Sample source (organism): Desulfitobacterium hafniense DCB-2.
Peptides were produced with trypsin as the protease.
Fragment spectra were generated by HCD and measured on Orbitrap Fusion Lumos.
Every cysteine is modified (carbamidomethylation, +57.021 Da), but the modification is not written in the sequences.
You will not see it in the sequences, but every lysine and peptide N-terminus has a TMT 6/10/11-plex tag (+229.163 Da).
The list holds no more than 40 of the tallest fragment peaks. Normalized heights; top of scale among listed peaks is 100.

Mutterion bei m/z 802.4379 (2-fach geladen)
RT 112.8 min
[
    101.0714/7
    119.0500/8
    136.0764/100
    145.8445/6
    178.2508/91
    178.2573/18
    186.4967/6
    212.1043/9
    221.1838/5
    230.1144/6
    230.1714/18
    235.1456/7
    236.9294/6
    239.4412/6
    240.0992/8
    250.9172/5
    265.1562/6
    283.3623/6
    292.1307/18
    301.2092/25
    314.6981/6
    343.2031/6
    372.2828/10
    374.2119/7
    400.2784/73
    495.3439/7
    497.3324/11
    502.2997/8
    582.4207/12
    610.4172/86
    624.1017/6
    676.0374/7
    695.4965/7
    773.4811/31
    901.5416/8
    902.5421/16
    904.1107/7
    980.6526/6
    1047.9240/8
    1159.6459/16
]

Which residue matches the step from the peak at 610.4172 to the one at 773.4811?
That is a gap of 163.0639, so it matches tyrosine (Y) (residue mass 163.0633).

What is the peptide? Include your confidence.
AVPIYQTSSYVF, near certain, 99%

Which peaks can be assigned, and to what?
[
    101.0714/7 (immonium Q)
    119.0500/8 (?)
    136.0764/100 (immonium Y)
    145.8445/6 (?)
    178.2508/91 (?)
    178.2573/18 (?)
    186.4967/6 (?)
    212.1043/9 (QT-H2O internal)
    221.1838/5 (?)
    230.1144/6 (QT internal)
    230.1714/18 (whole tag)
    235.1456/7 (?)
    236.9294/6 (?)
    239.4412/6 (?)
    240.0992/8 (?)
    250.9172/5 (?)
    265.1562/6 (y_2)
    283.3623/6 (?)
    292.1307/18 (YQ internal)
    301.2092/25 (b_1)
    314.6981/6 (?)
    343.2031/6 (?)
    372.2828/10 (a_2)
    374.2119/7 (PIY internal)
    400.2784/73 (b_2)
    495.3439/7 (?)
    497.3324/11 (b_3)
    502.2997/8 (?)
    582.4207/12 (a_4)
    610.4172/86 (b_4)
    624.1017/6 (?)
    676.0374/7 (?)
    695.4965/7 (?)
    773.4811/31 (b_5)
    901.5416/8 (b_6)
    902.5421/16 (?)
    904.1107/7 (?)
    980.6526/6 (?)
    1047.9240/8 (?)
    1159.6459/16 (?)
]

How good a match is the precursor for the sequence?
The deviation from the calculated m/z of 802.4321 is +7.2 ppm.

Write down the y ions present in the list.
y2.

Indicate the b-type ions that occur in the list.
b1, b2, b3, b4, b5 and b6.